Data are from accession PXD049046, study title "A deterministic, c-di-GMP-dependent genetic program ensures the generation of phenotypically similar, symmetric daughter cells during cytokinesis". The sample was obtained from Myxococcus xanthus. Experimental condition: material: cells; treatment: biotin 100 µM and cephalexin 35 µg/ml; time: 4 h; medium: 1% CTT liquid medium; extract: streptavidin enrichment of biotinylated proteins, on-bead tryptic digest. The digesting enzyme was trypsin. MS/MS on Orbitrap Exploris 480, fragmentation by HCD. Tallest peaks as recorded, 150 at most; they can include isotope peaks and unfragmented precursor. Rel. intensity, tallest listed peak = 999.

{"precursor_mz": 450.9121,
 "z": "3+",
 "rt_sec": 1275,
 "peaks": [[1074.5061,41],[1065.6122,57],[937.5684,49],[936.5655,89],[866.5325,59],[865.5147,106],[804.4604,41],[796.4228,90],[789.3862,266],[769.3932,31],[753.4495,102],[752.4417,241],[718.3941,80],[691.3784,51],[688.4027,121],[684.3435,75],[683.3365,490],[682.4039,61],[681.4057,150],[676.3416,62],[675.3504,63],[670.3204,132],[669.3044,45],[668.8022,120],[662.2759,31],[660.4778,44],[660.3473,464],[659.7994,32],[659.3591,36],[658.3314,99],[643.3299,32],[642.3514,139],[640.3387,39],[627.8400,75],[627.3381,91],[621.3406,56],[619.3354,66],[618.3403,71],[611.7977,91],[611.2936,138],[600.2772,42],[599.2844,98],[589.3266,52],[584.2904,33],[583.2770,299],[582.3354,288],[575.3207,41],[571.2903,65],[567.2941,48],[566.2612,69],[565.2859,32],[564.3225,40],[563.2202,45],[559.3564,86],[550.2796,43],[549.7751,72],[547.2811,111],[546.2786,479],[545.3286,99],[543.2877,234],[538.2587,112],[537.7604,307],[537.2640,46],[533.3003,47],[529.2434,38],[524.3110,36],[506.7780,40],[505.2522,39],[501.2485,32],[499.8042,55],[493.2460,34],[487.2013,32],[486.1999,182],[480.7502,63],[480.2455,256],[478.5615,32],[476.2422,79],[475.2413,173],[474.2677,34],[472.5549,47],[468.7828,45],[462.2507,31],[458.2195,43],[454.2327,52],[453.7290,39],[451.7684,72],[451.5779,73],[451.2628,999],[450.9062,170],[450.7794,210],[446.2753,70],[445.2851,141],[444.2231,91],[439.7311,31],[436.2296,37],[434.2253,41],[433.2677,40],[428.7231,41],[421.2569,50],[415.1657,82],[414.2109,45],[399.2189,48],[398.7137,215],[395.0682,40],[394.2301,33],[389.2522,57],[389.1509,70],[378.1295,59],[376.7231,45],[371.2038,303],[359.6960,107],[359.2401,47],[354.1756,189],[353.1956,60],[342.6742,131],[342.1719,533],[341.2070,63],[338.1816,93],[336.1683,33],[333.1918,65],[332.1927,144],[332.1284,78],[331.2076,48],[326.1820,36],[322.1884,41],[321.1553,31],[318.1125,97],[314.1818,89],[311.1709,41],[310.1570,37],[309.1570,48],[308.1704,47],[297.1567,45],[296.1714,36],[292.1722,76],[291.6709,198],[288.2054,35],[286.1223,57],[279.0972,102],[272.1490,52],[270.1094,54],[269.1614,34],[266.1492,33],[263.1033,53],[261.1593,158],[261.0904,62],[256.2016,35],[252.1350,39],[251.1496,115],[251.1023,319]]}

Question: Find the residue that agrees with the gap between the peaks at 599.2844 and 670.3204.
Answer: The residue mass of alanine (A) is 71.0371, which matches the gap of 71.0360.

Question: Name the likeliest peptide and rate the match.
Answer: PGMEALAVHINAK - 0.99

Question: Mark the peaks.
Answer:
- 286.1223: b3
- 291.6709: y5(2+)
- 292.1722: y5(2+) isotope
- 308.1704: internal AVH
- 314.1818: y3-H2O
- 318.1125: internal GME
- 332.1284: internal MEA
- 332.1927: y3
- 341.2070: y6(2+)
- 376.7231: y7(2+)
- 389.1509: internal GMEA
- 415.1657: b4
- 421.2569: internal LAVH
- 433.2677: y8(2+)
- 436.2296: internal HINA
- 445.2851: y4
- 453.7290: b9(2+)
- 468.7828: y9(2+)
- 486.1999: b5
- 487.2013: b5 isotope
- 524.3110: y10-H2O(2+)
- 533.3003: y10(2+)
- 567.2941: b11(2+)
- 571.2903: a6
- 582.3354: y5
- 599.2844: b6
- 618.3403: y12-H2O(2+)
- 627.3381: y12(2+)
- 627.8400: y12(2+) isotope
- 670.3204: b7
- 681.4057: y6
- 682.4039: y6 isotope
- 752.4417: y7
- 753.4495: y7 isotope
- 769.3932: b8
- 865.5147: y8
- 936.5655: y9
- 937.5684: y9 isotope
- 1065.6122: y10